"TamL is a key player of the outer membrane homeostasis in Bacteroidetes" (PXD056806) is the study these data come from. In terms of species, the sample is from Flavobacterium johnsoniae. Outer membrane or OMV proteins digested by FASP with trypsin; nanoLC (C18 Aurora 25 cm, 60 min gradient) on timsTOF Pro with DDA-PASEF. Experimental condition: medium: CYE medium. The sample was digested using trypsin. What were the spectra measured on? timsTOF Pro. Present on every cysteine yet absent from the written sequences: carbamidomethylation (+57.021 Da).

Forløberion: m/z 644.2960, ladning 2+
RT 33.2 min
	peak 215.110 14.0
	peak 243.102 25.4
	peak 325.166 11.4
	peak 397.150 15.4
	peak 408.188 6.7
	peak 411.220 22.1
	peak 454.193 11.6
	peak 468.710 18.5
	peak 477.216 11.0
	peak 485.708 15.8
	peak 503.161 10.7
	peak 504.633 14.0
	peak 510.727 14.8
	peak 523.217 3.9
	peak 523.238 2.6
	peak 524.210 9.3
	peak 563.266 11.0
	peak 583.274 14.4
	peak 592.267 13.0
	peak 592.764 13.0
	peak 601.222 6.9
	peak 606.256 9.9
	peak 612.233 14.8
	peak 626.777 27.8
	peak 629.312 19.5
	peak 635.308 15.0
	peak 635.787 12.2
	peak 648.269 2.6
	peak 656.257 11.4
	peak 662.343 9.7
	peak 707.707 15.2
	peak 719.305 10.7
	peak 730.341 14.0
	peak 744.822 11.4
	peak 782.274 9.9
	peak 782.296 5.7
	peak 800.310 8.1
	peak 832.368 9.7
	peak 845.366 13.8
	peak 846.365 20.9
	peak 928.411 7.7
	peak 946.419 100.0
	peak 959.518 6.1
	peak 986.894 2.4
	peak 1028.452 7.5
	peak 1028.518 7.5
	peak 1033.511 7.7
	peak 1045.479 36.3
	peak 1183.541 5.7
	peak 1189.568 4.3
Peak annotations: a3 215.110, y3 411.220, y9^2+ 523.238, y5 583.274, parent-NH3^2+ 635.787, y6 730.341, y7 845.366, y8-H2O 928.411, y8 946.419, y9-NH3 1028.452, y9 1045.479
Top hit: NGAVTDFDGTYK (prob. 99%)
PTMs: none
Elemental formula: C56H82N14O21
Calculated monoisotopic mass: 1286.5779 Da
Precursor mass error: -0.3 ppm
Share of listed intensity explained: 35%
Bonds covered: 6 of 11
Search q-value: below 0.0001
Organism: Flavobacterium johnsoniae